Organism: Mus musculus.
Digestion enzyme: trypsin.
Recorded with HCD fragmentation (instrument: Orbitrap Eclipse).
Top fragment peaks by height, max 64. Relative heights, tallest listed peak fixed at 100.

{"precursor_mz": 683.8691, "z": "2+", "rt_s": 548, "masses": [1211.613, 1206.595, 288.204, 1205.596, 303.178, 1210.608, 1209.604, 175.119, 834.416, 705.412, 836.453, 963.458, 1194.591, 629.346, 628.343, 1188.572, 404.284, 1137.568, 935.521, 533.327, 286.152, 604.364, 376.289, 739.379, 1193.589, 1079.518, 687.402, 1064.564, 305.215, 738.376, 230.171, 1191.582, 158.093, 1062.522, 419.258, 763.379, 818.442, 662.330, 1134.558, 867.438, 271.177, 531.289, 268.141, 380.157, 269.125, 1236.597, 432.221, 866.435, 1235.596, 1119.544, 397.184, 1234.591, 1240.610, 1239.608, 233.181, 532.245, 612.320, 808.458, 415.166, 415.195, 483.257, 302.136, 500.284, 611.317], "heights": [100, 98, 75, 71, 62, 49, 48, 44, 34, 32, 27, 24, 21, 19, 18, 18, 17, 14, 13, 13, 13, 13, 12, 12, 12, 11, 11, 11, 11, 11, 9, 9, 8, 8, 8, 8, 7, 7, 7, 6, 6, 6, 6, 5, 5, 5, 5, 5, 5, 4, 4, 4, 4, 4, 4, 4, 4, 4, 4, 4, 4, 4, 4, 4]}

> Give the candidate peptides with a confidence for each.
(+304.21)-VEATMVEQR
Estimated confidence: high

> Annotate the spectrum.
  175.119 y1
  303.178 y2
  432.221 y3
  531.289 y4
  662.330 y5
  763.379 y6
  834.416 y7
  963.458 y8
  404.284 b1
  533.327 b2
  604.364 b3
  705.412 b4
  836.453 b5
  935.521 b6
  1064.564 b7
  158.093 y1-NH3
  286.152 y2-NH3
  415.195 y3-NH3
  687.402 b4-H2O
  818.442 b5-H2O
  376.289 a1
  808.458 a5
  302.136 EAT internal
  305.215 intact tag

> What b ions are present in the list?
b1, b2, b3, b4, b5, b6 and b7.

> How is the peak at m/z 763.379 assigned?
That peak, m/z 763.379, is y6: the last 6 residues (TMVEQR), charge 1+.

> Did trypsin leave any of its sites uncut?
No missed cleavages.

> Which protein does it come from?
Small ribosomal subunit protein uS5m (Mrps5, Q99N87), residues 170 to 178.